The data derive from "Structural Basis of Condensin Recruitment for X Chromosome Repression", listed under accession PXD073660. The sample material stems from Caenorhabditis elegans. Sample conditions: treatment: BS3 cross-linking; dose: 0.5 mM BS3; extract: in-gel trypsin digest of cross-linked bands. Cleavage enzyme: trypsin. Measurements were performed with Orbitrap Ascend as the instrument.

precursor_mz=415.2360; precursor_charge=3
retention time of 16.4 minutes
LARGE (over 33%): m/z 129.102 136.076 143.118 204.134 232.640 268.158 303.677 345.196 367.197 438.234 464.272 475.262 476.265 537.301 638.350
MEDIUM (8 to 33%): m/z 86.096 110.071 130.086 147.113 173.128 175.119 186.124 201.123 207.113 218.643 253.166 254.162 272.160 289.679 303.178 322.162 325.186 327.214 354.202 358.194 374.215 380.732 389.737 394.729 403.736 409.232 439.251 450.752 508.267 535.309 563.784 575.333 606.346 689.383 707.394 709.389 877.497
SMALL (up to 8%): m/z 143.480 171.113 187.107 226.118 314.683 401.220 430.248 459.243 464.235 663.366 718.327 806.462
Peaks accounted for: 147.113 -> y1, 204.134 -> y2, 367.197 -> y3, 438.234 -> y4, 537.301 -> y5, 638.350 -> y6, 709.389 -> y7, 459.243 -> y9^2, 171.113 -> b1, 327.214 -> b2, 464.272 -> b3, 232.640 -> b3^2, 535.309 -> b4, 268.158 -> b4^2, 606.346 -> b5, 303.677 -> b5^2, 707.394 -> b6, 354.202 -> b6^2, 806.462 -> b7, 403.736 -> b7^2, 877.497 -> b8, 439.251 -> b8^2, 129.102 -> y1-H2O, 130.086 -> y1-NH3, 186.124 -> y2-H2O, 187.107 -> y2-NH3, 689.383 -> b6-H2O, 345.196 -> b6-H2O^2, 394.729 -> b7-H2O^2, 430.248 -> b8-H2O^2, 143.118 -> a1, 409.232 -> precursor-H2O^3, 173.128 -> int(TV-CO), 201.123 -> int(TV), 272.160 -> int(ATV), 86.096 -> immonium L/I, 110.071 -> immonium H, 136.076 -> immonium Y
Suggested sequence: [+57.0215]-IRHAATVAYGK - likely, 80% / IRH[+57.0215]AATVAYGK - unlikely, 5%
These differ only in where the modification sits.
Organism: Caenorhabditis elegans; Neutral mass: 1242.686 Da